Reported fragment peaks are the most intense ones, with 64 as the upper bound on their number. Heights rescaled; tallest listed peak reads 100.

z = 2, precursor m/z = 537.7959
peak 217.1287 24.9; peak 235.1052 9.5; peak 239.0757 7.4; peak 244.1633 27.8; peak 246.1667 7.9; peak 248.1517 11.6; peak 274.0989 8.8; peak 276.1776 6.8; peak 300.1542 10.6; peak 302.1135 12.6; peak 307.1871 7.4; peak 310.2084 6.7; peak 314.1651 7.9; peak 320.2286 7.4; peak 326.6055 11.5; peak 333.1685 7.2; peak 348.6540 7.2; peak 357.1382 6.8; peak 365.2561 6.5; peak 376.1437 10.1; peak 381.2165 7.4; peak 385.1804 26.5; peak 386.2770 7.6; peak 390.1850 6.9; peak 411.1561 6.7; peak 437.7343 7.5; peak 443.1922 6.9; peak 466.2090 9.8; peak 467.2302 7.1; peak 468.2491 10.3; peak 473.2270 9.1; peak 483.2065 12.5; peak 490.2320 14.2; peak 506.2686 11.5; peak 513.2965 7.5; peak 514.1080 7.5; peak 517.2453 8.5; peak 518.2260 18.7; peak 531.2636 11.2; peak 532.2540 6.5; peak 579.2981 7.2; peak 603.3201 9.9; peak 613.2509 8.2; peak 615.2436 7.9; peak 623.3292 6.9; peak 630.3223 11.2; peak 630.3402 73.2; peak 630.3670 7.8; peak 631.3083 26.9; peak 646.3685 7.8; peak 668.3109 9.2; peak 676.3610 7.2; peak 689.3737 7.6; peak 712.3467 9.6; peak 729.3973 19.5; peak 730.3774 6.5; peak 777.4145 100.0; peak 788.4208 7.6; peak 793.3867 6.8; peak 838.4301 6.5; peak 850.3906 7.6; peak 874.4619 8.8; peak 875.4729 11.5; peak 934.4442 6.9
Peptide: LSPFSEGLPK 90%
Modifications: none; Chemical formula: C50H79N11O15; Share of listed intensity explained: 32%; Bond coverage: 4 of 9; Source protein: Carboxylic ester hydrolase (PNBA, B5X1V4); Precursor neutral mass: 1073.577 Da; Order taken from the database: L1-S2, S5-L8, P9-K10
Fragment ions: [(777.41, "y7"), (630.34, "y6"), (244.16, "y2"), (631.31, "PFSEGL internal"), (300.15, "EGL internal"), (874.46, "y8"), (437.73, "y8++")]

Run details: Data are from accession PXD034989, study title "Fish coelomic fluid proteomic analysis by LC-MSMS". Digest: trypsin. The instrument was timsTOF Pro.